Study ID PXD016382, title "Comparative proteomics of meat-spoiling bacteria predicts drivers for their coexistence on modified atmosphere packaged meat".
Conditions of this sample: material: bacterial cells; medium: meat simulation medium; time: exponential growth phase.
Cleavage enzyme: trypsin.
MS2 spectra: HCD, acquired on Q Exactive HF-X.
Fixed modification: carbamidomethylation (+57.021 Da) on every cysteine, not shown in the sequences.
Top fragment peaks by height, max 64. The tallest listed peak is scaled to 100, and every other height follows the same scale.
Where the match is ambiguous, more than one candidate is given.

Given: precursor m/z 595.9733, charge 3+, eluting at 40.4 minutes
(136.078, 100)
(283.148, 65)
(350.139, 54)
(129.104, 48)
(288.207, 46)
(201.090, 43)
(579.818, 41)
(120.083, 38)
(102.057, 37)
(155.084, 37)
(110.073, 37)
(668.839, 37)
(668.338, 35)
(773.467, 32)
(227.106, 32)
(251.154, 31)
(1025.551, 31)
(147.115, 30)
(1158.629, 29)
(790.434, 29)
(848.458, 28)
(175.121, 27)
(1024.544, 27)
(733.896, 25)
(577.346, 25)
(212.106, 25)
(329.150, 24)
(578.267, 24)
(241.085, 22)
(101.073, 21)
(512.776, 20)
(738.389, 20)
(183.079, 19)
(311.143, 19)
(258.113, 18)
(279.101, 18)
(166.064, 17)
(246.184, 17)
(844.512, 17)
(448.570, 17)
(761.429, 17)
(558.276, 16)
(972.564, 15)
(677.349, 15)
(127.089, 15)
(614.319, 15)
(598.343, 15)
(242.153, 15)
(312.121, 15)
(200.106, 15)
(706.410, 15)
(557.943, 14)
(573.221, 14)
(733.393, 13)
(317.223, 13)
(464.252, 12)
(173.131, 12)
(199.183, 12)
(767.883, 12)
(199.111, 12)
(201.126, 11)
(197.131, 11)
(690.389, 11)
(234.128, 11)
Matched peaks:
m/z 147.115: y1 +K
m/z 690.389: y6
m/z 761.429: y7 +A
m/z 848.458: y8 +S
m/z 1158.629: y11 +PNV
m/z 579.818: y11++
m/z 738.389: y14++ +GPY
m/z 311.143: b2 +YF
m/z 129.104: y1-H2O
m/z 283.148: a2
m/z 102.057: imm(E)
m/z 120.083: imm(F)
m/z 136.078: imm(Y)
Match: YFGPYPNVSAANETKK
Assignment confidence: probable, 90%
Formula: C82H120N20O25; Calculated mass: 1784.8733 Da; Mass error: +13.8 ppm; Bonds covered: 6 of 15; Taxon: Brochothrix thermosphacta; Observed mass: 1784.898 Da; Order not fixed by the main ion series: Y1-F2, G3-Y5, P6-V8, A11-K15